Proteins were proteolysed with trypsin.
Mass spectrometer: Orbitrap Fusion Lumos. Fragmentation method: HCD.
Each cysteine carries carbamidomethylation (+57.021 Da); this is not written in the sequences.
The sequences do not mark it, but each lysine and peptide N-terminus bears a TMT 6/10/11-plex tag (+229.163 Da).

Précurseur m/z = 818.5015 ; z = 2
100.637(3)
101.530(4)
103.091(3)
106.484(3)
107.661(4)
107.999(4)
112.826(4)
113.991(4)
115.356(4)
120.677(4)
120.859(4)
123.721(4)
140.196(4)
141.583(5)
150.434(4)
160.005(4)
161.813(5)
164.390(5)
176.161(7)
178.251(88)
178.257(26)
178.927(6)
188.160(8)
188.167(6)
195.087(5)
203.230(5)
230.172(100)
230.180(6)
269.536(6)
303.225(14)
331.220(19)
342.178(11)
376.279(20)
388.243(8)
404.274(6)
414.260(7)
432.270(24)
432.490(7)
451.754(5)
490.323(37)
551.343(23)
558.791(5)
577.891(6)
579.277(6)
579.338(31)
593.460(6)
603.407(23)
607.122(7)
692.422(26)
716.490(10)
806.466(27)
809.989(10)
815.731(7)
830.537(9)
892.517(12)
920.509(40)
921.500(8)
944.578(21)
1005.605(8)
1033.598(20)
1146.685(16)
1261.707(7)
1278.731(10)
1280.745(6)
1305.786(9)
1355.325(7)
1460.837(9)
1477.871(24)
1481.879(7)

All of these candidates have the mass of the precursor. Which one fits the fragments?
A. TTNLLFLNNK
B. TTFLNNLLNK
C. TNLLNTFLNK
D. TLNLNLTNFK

Option: B; peptide: TTFLNNLLNK. Tally of matched b and y ions: 6 for A, 15 for B, 7 for C and 3 for D.

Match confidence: 0.99
Peak annotations: 230.172 is cleaved tag, 303.225 is a1, 331.220 is b1, 342.178 is int(LNN), 376.279 is y1, 404.274 is a2, 414.260 is b2-H2O, 432.270 is b2, 490.323 is y2, 551.343 is a3, 579.338 is b3, 603.407 is y3, 692.422 is b4, 716.490 is y4, 806.466 is b5, 809.989 is precursor-NH3(2+), 830.537 is y5, 892.517 is a6, 920.509 is b6, 944.578 is y6, 1005.605 is a7, 1033.598 is b7, 1146.685 is b8, 1305.786 is y9